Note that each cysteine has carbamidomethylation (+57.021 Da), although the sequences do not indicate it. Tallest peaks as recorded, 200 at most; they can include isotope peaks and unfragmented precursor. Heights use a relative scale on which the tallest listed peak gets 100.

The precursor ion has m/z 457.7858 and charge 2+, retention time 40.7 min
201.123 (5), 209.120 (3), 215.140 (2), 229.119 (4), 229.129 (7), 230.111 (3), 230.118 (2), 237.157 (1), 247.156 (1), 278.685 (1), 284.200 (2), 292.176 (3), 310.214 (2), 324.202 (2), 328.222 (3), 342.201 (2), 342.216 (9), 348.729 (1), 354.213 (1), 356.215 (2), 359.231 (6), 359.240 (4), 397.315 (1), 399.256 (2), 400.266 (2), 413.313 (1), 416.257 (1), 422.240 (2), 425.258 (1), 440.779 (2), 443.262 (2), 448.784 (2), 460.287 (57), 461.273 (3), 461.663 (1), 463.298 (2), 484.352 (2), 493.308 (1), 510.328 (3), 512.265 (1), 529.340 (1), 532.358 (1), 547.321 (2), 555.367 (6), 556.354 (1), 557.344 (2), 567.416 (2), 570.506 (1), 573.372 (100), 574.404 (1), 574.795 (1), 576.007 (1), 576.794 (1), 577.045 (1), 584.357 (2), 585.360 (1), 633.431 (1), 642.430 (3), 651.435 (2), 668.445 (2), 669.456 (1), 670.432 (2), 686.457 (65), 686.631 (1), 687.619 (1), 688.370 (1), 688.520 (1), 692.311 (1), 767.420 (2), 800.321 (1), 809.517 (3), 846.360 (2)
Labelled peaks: y3 +LAR 359.24, y4 +T 460.29, y5 +L 573.37, y6 +L 686.46, b2 +DL 229.12, b3 +L 342.20, y2-NH3 229.13, y3-NH3 342.22, y4-NH3 443.26, y5-H2O 555.37, y5-NH3 556.35, y6-H2O 668.45, a2 201.12, precursor-H2O^2 448.78, LT internal 215.14, LLT-H2O internal 310.21, LLT internal 328.22
Ranked matches:
1) DLLLTLAR | 0.99
Mods: none
Formula: C41H75N11O12
Precursor error: -2.9 ppm
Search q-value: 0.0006
Protein: Valine--tRNA ligase (valS, Q9A8N3)
Protein positions: 798-805
Species: Caulobacter vibrioides
Precursor neutral mass: 913.557 Da

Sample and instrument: Biological source: Caulobacter vibrioides NA1000. Sample conditions: strain: NA1000; material: whole cells. The peptides come from proteins digested with trypsin. Source instrument: timsTOF Pro.